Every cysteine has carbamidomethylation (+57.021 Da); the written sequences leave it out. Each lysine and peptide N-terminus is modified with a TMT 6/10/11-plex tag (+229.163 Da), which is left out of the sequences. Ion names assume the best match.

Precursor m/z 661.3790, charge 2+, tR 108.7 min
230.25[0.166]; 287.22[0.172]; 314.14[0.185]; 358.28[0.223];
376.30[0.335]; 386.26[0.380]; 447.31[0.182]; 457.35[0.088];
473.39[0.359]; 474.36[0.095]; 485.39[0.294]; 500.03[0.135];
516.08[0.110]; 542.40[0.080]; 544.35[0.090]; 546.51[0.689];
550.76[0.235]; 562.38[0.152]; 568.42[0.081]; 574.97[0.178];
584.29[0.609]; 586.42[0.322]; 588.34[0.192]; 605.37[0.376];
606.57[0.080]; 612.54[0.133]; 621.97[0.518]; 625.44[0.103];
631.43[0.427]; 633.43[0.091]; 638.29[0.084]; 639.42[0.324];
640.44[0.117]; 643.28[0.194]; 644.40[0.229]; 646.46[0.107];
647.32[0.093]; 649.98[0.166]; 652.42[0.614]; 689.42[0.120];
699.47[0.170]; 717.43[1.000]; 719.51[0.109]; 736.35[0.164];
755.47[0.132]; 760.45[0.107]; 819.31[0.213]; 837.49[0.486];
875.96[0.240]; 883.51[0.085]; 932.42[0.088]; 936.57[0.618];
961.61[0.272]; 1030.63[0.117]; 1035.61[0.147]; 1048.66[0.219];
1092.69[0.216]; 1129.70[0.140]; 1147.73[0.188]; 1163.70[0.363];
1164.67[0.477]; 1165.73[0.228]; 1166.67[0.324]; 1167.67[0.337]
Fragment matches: 287.22: b1; 358.28: a2; 386.26: b2; 457.35: a3; 485.39: b3; 568.42: b4-H2O; 586.42: b4; 588.34: y5-NH3; 605.37: y5; 652.42: parent-H2O 2+; 689.42: a5; 699.47: b5-H2O; 717.43: b5; 736.35: y6; 837.49: y7; 936.57: y8; 961.61: b7; 1030.63: b8-H2O; 1035.61: y9; 1048.66: b8; 1129.70: b9-H2O; 1147.73: b9
Peptide: GVVTMPFSVR
How sure: 0.99
Modified residues: only the fixed ones
Molecular formula: C57[13C]4H101N14[15N]O15S
Theoretical neutral mass: 1320.7427 Da
Precursor mass error: +0.6 ppm
Bonds covered: 8 of 9
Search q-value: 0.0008
Species: Homo sapiens
Neutral mass: 1320.743 Da
Peptide ends: one end was not made by the enzyme
Stretches of unproven order: P6-F7

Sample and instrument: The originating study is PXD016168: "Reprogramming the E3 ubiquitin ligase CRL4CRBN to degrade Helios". Source species: Homo sapiens. Protease for the digest: trypsin. Measured on Orbitrap Fusion Lumos (CID). Expect fragment mass errors of up to 0.5 m/z.